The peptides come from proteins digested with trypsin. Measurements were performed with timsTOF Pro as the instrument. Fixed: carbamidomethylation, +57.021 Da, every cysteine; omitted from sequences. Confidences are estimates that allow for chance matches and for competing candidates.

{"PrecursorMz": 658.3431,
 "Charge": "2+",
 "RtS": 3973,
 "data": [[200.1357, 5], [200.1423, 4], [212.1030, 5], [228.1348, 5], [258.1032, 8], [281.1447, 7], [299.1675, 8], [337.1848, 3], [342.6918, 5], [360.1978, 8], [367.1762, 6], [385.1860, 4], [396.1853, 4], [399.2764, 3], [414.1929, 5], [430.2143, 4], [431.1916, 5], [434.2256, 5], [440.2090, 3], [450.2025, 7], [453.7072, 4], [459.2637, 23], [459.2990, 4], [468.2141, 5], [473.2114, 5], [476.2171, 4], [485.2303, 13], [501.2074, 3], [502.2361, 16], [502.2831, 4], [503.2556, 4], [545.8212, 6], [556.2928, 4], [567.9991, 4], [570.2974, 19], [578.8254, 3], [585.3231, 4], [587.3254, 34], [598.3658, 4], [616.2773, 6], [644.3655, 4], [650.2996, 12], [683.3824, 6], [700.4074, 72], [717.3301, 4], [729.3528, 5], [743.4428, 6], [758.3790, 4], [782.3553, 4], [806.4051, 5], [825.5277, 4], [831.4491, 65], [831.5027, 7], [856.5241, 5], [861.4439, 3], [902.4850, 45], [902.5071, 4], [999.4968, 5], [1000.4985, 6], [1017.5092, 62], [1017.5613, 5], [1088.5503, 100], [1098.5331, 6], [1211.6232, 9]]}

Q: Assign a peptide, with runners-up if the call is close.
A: NLADAMLQVANR (0.99)

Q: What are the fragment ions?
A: 360.20 = y3, 459.26 = y4, 587.33 = y5, 700.41 = y6, 831.45 = y7, 902.49 = y8, 1017.51 = y9, 1088.55 = y10, 228.13 = b2, 299.17 = b3, 414.19 = b4, 485.23 = b5, 616.28 = b6, 729.35 = b7, 570.30 = y5-NH3, 683.38 = y6-NH3, 999.50 = y9-H2O, 1000.50 = y9-NH3, 396.19 = b4-H2O, 468.21 = b5-NH3, 200.14 = a2, 431.19 = internal-DAML

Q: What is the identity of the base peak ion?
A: m/z 1088.5503: y10, the last 10 residues (ADAMLQVANR), charge 1+.

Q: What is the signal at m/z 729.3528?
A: The m/z 729.3528 peak is b7, meaning the first 7 residues (NLADAML), charge 1+.

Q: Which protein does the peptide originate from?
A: Glypican-1 (A0A8C7VCJ1, Oncorhynchus mykiss), residues 291 to 302; it is shared, with other genes numbering 6.

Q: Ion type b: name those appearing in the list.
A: b2, b3, b4, b5, b6 and b7.